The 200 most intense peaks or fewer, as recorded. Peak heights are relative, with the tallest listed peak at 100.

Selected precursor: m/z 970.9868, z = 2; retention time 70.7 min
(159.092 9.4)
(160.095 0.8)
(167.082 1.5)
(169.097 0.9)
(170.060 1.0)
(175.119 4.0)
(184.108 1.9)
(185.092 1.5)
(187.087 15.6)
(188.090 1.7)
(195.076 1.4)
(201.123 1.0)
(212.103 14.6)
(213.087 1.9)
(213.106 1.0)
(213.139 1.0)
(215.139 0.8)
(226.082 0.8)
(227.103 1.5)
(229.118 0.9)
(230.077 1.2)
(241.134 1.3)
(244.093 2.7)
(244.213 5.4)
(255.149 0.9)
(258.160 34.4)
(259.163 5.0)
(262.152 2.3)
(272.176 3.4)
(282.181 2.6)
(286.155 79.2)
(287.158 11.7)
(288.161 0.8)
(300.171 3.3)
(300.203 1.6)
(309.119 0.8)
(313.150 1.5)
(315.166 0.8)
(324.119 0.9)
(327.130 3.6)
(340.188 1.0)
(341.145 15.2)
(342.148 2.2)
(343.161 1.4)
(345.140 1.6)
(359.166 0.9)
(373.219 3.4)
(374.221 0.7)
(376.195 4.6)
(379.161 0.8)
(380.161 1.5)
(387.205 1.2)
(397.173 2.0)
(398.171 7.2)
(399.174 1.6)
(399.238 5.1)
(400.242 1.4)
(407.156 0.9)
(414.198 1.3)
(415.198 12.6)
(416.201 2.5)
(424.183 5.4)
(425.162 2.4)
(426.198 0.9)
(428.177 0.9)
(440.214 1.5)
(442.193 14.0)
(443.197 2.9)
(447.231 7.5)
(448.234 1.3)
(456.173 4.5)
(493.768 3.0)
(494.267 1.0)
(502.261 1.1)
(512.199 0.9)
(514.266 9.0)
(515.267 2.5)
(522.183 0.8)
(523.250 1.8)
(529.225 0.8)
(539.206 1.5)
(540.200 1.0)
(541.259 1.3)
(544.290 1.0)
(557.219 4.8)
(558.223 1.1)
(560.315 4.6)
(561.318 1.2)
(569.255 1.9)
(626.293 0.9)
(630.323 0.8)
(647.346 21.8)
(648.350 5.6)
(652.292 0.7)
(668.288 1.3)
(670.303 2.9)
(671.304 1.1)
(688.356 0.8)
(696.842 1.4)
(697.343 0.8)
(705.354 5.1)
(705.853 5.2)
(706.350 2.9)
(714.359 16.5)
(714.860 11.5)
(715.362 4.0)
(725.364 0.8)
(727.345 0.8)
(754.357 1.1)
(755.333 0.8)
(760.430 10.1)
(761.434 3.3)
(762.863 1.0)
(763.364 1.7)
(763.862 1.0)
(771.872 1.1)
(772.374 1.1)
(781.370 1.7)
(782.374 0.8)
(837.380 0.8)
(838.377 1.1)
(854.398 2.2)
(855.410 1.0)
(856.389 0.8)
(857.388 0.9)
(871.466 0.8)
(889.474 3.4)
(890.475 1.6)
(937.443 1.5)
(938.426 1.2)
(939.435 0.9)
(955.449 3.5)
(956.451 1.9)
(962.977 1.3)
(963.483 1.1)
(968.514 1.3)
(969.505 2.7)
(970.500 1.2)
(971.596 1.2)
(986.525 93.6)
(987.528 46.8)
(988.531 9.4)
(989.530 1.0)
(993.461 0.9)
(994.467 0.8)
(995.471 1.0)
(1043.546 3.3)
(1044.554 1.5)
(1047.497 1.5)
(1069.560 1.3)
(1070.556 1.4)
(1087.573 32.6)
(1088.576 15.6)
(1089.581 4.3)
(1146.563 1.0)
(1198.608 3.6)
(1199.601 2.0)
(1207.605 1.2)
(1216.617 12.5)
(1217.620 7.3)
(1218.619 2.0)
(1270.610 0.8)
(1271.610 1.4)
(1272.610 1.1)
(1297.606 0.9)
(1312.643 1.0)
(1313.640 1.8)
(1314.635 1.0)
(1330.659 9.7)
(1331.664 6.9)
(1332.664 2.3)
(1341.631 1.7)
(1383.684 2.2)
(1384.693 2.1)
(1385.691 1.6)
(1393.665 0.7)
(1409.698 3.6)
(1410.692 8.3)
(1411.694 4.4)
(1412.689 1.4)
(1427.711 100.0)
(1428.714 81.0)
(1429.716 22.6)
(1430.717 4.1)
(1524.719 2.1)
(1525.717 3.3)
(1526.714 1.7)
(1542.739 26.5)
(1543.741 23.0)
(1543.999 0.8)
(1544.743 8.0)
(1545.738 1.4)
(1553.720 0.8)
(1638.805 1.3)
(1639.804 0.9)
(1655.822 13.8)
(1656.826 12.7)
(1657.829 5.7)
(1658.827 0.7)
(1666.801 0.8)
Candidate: VWLDPNETPEISLANSR (confidence 99%)
Modifications: none; Molecular formula: C85H133N23O29; Bond coverage: 15 of 16; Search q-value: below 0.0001; Precursor neutral mass: 1939.959 Da
Fragment assignments:
m/z 175.12: y1
m/z 262.15: y2
m/z 376.20: y3
m/z 447.23: y4
m/z 560.32: y5
m/z 647.35: y6
m/z 760.43: y7
m/z 889.47: y8
m/z 986.53: y9
m/z 493.77: y9++
m/z 1087.57: y10
m/z 544.29: y10++
m/z 1216.62: y11
m/z 1330.66: y12
m/z 1427.71: y13
m/z 714.36: y13++
m/z 1542.74: y14
m/z 771.87: y14++
m/z 1655.82: y15
m/z 286.16: b2
m/z 399.24: b3
m/z 514.27: b4
m/z 725.36: b6
m/z 854.40: b7
m/z 955.45: b8
m/z 359.17: y3-NH3
m/z 630.32: y6-NH3
m/z 871.47: y8-H2O
m/z 968.51: y9-H2O
m/z 1069.56: y10-H2O
m/z 1070.56: y10-NH3
m/z 1198.61: y11-H2O
m/z 1312.64: y12-H2O
m/z 1313.64: y12-NH3
m/z 1409.70: y13-H2O
m/z 1410.69: y13-NH3
m/z 705.35: y13-H2O++
m/z 705.85: y13-NH3++
m/z 1524.72: y14-H2O
m/z 1525.72: y14-NH3
m/z 762.86: y14-H2O++
m/z 763.36: y14-NH3++
m/z 1638.81: y15-NH3
m/z 837.38: b7-NH3
m/z 937.44: b8-H2O
m/z 938.43: b8-NH3
m/z 258.16: a2
m/z 184.11: internal PN-CO
m/z 185.09: internal DP-CO
m/z 201.12: internal IS
m/z 212.10: internal PN
m/z 213.09: internal DP
m/z 226.08: internal NE-H2O
m/z 227.10: internal PE
m/z 229.12: internal LD
m/z 244.09: internal NE
m/z 272.18: internal WL-CO
m/z 300.17: internal WL
m/z 327.13: internal DPN
m/z 340.19: internal PEI
m/z 341.15: internal PNE
m/z 345.14: internal NET
m/z 415.20: internal WLD
m/z 440.21: internal LDPN
m/z 442.19: internal PNET
m/z 456.17: internal DPNE
m/z 668.29: internal PNETPE
m/z 159.09: imm W
m/z 160.10: imm W 13C
m/z 213.11: internal PN 13C
m/z 259.16: a2 13C
m/z 287.16: b2 13C
m/z 288.16: b2 13C2
m/z 342.15: internal PNE 13C
m/z 400.24: b3 13C
m/z 416.20: internal WLD 13C
m/z 443.20: internal PNET 13C
m/z 448.23: y4 13C
m/z 494.27: y9++ 13C
m/z 515.27: b4 13C
m/z 561.32: y5 13C
m/z 648.35: y6 13C
m/z 706.35: y13-NH3++ 13C
m/z 714.86: y13++ 13C
m/z 715.36: y13++ 13C2
m/z 761.43: y7 13C
m/z 763.86: y14-NH3++ 13C
m/z 772.37: y14++ 13C
m/z 890.48: y8 13C
m/z 939.44: b8-NH3 13C
m/z 956.45: b8 13C
m/z 987.53: y9 13C
m/z 988.53: y9 13C2
m/z 989.53: y9 13C3
m/z 1088.58: y10 13C
m/z 1089.58: y10 13C2
m/z 1199.60: y11-H2O 13C
m/z 1217.62: y11 13C
m/z 1218.62: y11 13C2
m/z 1314.64: y12-NH3 13C
m/z 1331.66: y12 13C
m/z 1332.66: y12 13C2
m/z 1411.69: y13-NH3 13C
m/z 1412.69: y13-NH3 13C2
m/z 1428.71: y13 13C
m/z 1429.72: y13 13C2
m/z 1430.72: y13 13C3
m/z 1526.71: y14-NH3 13C
m/z 1543.74: y14 13C
m/z 1544.74: y14 13C2
m/z 1545.74: y14 13C3
m/z 1639.80: y15-NH3 13C
m/z 1656.83: y15 13C
m/z 1657.83: y15 13C2
m/z 1658.83: y15 13C3

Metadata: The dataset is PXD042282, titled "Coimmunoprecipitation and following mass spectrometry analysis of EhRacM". Sample organism: Entamoeba histolytica HM-1:IMSS. Sample details: strain: HM-1:IMSS; material: trophozoites; genotype: empty vector (pEhEx-HA mock); treatment: DSP crosslinking; medium: BIS medium; extract: anti-HA co-immunoprecipitation eluate. Cleaved with trypsin. These spectra were measured on Orbitrap Fusion Lumos.